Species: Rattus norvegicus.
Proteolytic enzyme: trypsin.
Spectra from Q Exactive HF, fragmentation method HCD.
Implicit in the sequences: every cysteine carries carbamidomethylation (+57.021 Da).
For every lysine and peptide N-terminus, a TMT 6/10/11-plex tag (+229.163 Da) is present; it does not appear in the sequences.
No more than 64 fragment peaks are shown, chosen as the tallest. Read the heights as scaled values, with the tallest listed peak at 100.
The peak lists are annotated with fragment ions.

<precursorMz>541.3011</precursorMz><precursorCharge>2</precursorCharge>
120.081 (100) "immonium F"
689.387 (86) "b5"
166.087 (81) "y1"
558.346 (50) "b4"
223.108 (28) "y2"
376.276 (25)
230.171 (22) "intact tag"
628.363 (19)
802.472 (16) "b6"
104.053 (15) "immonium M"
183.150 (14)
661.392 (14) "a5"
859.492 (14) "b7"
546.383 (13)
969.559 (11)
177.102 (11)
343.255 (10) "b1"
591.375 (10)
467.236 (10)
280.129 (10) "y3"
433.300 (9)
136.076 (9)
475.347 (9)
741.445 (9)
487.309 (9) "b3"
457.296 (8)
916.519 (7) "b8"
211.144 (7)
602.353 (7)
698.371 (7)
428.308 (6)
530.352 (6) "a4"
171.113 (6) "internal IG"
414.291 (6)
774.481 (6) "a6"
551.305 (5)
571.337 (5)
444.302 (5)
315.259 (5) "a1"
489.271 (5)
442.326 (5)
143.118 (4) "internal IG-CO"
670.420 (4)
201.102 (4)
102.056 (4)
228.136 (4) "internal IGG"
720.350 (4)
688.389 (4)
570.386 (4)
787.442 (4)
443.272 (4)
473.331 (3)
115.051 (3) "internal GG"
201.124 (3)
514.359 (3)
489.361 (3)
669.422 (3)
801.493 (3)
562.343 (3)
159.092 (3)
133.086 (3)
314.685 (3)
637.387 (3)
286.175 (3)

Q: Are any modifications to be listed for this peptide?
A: No modification to report.

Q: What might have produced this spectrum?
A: {"LGSAMIGGF": 0.99}

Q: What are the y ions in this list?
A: y1, y2 and y3.